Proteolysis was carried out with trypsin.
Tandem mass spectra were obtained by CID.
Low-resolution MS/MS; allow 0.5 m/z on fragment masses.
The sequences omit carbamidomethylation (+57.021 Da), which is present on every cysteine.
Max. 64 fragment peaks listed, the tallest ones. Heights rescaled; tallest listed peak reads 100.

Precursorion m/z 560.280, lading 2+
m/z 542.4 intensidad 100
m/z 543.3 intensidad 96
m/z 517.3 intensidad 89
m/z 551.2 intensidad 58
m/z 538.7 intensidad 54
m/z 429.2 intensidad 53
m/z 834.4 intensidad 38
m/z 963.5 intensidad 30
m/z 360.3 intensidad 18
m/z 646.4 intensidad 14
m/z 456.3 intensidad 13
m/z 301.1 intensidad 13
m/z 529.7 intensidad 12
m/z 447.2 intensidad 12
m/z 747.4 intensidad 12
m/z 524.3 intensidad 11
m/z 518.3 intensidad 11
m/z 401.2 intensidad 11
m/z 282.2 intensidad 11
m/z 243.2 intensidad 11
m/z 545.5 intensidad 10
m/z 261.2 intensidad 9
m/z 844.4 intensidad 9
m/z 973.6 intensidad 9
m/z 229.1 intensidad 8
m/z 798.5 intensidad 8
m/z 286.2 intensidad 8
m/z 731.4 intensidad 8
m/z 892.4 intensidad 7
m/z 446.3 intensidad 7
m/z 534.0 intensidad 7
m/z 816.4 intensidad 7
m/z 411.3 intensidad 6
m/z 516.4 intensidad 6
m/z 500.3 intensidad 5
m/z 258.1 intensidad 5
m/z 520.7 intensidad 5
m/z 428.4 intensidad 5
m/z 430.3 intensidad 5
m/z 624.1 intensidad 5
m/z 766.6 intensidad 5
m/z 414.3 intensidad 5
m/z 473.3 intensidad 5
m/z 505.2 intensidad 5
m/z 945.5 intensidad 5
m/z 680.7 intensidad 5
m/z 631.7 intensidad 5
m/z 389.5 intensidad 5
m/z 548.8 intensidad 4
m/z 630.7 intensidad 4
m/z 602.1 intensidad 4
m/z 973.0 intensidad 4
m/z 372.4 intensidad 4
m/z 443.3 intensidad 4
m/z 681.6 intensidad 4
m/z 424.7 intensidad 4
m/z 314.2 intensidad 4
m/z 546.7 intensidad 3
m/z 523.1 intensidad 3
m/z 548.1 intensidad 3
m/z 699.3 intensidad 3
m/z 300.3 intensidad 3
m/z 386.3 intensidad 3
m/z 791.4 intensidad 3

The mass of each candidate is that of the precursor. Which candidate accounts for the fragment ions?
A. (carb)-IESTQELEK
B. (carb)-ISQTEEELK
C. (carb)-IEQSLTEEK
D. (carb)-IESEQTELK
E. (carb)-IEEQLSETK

A ((carb)-IESTQELEK).

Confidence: fairly confident, 85%
Ion assignments:
b2: 286.2
a4: 446.3
b4-18: 456.3
y4-18: 500.3
y4: 518.3
prec-18(2+): 551.2
y5: 646.4
b6: 731.4
y6: 747.4
y7: 834.4
b7: 844.4
y8: 963.5
b8: 973.6